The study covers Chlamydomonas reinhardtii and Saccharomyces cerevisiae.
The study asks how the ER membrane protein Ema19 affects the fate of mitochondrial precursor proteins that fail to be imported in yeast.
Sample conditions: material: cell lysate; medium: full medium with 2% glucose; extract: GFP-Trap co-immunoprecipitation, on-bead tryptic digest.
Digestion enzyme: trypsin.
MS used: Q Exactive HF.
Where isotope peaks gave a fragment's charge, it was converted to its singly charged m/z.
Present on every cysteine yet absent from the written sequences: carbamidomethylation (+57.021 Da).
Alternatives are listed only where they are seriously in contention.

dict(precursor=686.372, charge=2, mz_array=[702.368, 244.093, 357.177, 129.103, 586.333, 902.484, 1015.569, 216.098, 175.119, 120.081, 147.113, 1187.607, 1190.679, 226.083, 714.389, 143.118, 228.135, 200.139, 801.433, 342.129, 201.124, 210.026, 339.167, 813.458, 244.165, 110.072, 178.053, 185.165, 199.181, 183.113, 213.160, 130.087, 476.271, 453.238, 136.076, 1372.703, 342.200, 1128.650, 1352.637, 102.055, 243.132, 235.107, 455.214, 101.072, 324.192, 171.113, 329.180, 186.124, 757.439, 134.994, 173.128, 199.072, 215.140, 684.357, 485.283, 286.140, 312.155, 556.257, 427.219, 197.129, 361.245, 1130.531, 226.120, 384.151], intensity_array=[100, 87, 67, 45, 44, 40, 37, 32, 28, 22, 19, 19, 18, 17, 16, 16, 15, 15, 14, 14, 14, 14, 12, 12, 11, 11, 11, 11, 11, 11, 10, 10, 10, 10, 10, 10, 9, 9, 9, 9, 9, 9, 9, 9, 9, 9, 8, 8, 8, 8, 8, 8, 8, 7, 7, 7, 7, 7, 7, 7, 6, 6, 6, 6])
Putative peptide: NEIITVPEDLTK
Chance of being right: 99%
Modified residues: none
Calculated monoisotopic mass: 1370.7293 Da
Intensity explained: 59%
Bond coverage: 8 of 11
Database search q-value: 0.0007
Protein: Plasma membrane-associated coenzyme Q6 reductase PGA3 (PGA3, Q12746)
Location: 197-208
Measured neutral mass: 1370.729 Da
Ion assignments:
* 102.055 = imm(E)
* 129.103 = y1-H2O
* 130.087 = y1-NH3
* 147.113 = y1
* 173.128 = internal-TV-CO
* 183.113 = internal-TV-H2O
* 197.129 = internal-VP
* 201.124 = internal-TV
* 215.140 = internal-IT
* 216.098 = a2
* 226.083 = b2-H2O
* 243.132 = internal-EI
* 244.093 = b2
* 329.180 = a3
* 339.167 = b3-H2O
* 342.129 = internal-PED
* 357.177 = b3
* 361.245 = y3
* 427.219 = internal-TVPE
* 453.238 = b4-NH3
* 455.214 = internal-PEDL
* 476.271 = y4
* 684.357 = y6-H2O
* 702.368 = y6
* 801.433 = y7
* 902.484 = y8
* 1015.569 = y9
* 1128.650 = y10